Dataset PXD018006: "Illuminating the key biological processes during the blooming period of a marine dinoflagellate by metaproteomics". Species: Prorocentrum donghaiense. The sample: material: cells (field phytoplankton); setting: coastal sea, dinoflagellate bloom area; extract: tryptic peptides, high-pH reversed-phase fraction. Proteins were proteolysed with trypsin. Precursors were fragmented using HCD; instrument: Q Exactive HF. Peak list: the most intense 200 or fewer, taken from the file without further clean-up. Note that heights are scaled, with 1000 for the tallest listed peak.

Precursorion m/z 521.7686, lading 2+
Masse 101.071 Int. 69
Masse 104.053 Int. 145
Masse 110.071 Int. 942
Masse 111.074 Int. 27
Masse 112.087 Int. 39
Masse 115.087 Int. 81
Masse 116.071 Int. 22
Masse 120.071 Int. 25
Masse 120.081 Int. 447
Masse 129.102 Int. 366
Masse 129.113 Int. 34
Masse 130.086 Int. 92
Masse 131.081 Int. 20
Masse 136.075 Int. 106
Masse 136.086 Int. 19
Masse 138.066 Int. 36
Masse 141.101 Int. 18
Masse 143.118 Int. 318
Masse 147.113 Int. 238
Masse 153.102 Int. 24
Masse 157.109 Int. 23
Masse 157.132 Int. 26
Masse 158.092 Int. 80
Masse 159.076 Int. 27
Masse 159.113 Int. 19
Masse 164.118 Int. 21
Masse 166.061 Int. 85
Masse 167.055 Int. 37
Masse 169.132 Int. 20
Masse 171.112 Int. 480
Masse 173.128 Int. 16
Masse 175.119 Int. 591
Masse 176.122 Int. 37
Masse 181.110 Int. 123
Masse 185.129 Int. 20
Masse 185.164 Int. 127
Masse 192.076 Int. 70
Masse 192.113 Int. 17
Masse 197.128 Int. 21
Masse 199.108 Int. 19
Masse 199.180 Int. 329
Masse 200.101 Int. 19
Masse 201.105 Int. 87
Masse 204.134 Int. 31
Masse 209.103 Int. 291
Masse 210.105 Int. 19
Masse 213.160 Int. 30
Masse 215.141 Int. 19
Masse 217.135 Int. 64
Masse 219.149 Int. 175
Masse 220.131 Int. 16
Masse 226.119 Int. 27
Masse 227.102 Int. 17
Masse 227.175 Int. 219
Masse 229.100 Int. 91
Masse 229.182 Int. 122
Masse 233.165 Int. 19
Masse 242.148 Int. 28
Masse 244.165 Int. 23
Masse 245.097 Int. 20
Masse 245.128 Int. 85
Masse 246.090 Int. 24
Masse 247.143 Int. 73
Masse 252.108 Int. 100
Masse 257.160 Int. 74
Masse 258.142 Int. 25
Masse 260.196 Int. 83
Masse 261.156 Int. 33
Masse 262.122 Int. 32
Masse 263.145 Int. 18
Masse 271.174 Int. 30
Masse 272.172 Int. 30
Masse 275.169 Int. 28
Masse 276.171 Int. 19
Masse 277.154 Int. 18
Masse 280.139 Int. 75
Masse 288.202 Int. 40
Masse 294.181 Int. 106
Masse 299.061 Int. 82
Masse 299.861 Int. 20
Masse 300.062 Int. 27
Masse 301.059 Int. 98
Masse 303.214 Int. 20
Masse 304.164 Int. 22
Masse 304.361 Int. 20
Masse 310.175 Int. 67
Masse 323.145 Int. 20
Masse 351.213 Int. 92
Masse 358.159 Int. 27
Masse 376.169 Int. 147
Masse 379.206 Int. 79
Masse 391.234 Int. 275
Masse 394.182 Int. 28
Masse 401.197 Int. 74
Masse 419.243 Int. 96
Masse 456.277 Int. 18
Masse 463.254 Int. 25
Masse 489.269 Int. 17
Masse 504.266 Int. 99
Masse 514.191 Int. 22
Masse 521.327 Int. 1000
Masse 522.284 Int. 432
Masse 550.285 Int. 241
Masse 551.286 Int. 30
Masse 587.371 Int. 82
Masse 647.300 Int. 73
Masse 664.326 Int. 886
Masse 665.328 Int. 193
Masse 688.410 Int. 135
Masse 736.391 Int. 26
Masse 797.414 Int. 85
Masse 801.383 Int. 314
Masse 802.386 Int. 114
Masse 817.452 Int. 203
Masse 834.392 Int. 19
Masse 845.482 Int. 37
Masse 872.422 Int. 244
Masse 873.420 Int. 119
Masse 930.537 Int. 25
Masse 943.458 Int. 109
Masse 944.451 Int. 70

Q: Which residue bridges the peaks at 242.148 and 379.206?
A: Spacing 137.058 -> histidine (H), residue mass 137.059.

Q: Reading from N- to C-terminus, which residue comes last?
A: The residue is arginine (R).

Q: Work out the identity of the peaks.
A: y1 = 175.119, y2 = 288.202, y3 = 419.243, y4 = 550.285, y5 = 664.326, y6 = 801.383, y6 2+ = 401.197, y7 = 872.422, y8 = 943.458, b2 = 171.112, b3 = 242.148, b4 = 379.206, y1-H2O = 157.109, y1-NH3 = 158.092, y2-NH3 = 271.174, y5-NH3 = 647.300, b2-H2O = 153.102, a2 = 143.118, a4 = 351.213, internal-AH-CO = 181.110, internal-AH = 209.103, internal-NM = 246.090, internal-HN = 252.108, internal-AAH = 280.139, internal-AHN = 323.145, internal-MMI = 376.169, internal-AAHN = 394.182, internal-HNMM = 514.191, imm M = 104.053, imm H = 110.071, imm R-NH3 = 112.087, imm R = 129.113, imm H isotope = 111.074, y1 isotope = 176.122, internal-AH isotope = 210.105, y4 isotope = 551.286, y5 isotope = 665.328, y6 isotope = 802.386, y7 isotope = 873.420

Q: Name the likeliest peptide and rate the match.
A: VAAHNMMIR 0.99